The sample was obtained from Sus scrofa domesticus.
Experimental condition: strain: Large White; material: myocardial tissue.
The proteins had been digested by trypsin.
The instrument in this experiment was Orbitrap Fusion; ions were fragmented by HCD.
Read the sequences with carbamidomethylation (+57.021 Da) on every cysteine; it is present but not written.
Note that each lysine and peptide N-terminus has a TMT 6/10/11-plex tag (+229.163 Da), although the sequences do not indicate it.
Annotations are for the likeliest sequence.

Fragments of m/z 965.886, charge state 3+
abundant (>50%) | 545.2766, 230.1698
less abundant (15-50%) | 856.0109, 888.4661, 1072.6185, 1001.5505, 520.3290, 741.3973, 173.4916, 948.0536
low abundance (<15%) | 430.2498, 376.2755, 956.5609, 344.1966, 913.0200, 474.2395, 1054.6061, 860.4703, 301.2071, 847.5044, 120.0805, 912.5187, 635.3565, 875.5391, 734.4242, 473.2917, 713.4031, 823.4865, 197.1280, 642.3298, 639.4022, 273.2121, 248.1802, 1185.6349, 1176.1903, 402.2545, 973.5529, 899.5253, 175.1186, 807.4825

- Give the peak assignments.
  376.2755: y1+ +K | 520.3290: y3+ +SG | 635.3565: y4+ +D | 734.4242: y5+ +V | 847.5044: y6+ +I | 1072.6185: y8+ +PQ | 807.4825: y11++ +PSK | 856.0109: y12++ +P | 899.5253: y13++ +S | 948.0536: y14++ +P | 1176.1903: y18++ | 301.2071: b1+ +A | 430.2498: b2+ +E | 545.2766: b3+ +D | 642.3298: b4+ +P | 741.3973: b5+ +V | 888.4661: b6+ +F | 1001.5505: b7+ +L | 1185.6349: b9+ +PS | 912.5187: b13++ | 1054.6061: y8-H2O+ | 273.2121: a1+ | 402.2545: a2+ | 713.4031: a5+ | 860.4703: a6+ | 973.5529: a7+ | 197.1280: int PV | 344.1966: int PVF | 639.4022: int PPSK | 823.4865: int PSPPSK | 120.0805: immonium F | 230.1698: cleaved tag | 913.0200: b13++ iso1

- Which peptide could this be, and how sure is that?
  AEDPVFLPSPPSKPQIVDSGK
P(correct): 99%
Lower-ranked matches: none found

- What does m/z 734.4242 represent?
  Peak at m/z 734.4242, assigned y5+: the last 5 residues (VDSGK), charge 1+.

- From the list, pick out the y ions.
  y1, y3, y4, y5, y6, y8, y11, y12, y13, y14 and y18.

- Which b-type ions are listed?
  b1, b2, b3, b4, b5, b6, b7, b9 and b13.